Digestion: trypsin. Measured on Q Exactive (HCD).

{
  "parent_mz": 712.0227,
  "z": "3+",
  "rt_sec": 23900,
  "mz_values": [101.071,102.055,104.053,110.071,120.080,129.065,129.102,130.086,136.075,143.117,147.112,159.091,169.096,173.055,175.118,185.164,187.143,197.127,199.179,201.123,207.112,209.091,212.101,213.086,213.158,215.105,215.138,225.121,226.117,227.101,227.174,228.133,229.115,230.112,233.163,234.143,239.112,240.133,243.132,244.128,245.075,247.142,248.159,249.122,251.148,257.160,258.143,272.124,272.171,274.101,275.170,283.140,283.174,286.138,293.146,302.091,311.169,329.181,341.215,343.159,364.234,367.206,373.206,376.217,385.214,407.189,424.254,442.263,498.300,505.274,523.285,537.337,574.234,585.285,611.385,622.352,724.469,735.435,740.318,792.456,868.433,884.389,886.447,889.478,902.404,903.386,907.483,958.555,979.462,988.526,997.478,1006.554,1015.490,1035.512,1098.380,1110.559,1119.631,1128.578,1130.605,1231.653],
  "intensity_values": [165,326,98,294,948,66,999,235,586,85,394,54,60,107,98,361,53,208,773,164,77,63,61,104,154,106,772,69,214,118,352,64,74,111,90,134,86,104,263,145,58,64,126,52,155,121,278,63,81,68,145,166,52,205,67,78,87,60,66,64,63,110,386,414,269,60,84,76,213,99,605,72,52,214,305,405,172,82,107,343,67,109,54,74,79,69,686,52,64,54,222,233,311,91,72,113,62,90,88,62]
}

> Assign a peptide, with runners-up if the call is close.
DKYGEFYTGDSFIILHTK
Match confidence: 99%
Other possibilities: none

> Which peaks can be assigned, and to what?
{"E immonium": 102.055, "H immonium": 110.071, "F immonium": 120.080, "y1-H2O": 129.102, "y1-NH3": 130.086, "Y immonium": 136.075, "y1": 147.112, "b2-H2O": 226.117, "b2-NH3": 227.101, "b2": 244.128, "y2": 248.159, "internal-TGD": 274.101, "internal-ILH": 364.234, "y3-H2O": 367.206, "y3": 385.214, "b3": 407.189, "y4": 498.300, "y5": 611.385, "y6": 724.469, "b6": 740.318, "b7": 903.386, "y8": 958.555, "y10": 1130.605, "y11": 1231.653}
Likely interfering peptide: LLGGTIDDTELVDGLVFTQK [z=3] - b2 227.174, y2 275.170, b4 341.215, y3 376.217, b5 442.263, y4 523.285, y5 622.352, y6 735.435, y7 792.456, b9 886.447, y8 907.483, y9 1006.554, b10 1015.490, y10 1119.631